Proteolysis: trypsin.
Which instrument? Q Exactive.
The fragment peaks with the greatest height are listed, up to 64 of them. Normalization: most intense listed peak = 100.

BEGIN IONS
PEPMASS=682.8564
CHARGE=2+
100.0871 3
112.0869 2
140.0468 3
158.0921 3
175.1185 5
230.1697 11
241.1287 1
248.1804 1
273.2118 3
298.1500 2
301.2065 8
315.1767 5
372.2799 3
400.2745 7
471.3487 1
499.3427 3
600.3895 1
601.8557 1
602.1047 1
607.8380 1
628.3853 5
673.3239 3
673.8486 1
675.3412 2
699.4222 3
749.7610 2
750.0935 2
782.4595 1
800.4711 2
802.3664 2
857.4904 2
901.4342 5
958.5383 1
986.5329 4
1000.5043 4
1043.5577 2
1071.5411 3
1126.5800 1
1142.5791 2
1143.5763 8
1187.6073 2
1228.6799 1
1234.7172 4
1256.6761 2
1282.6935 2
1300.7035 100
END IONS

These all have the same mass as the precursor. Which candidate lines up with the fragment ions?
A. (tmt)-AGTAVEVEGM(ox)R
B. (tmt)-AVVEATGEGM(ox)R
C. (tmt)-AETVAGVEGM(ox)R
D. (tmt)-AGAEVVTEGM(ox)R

B. Match counts for b and y ions: 5 for A, 10 for B, 5 for C and 5 for D.

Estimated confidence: confident, 99%
Peak labels: 230.1697 = cleaved tag | 301.2065 = b1 | 400.2745 = b2 | 175.1185 = y1 | 628.3853 = b4 | 315.1767 = y3-64 | 901.4342 = y9-64 | 986.5329 = b8 | 1000.5043 = y10-64 | 499.3427 = b3 | 673.3239 = y7-64 | 699.4222 = b5 | 273.2118 = a1 | 158.0921 = y1-17 | 372.2799 = a2 | 1043.5577 = b9 | 802.3664 = y8-64 | 800.4711 = b6 | 112.0869 = R-17 immonium | 857.4904 = b7 | 958.5383 = a8 | 471.3487 = a3 | 782.4595 = b6-18 | 673.8486 = prec-18^2 | 600.3895 = a4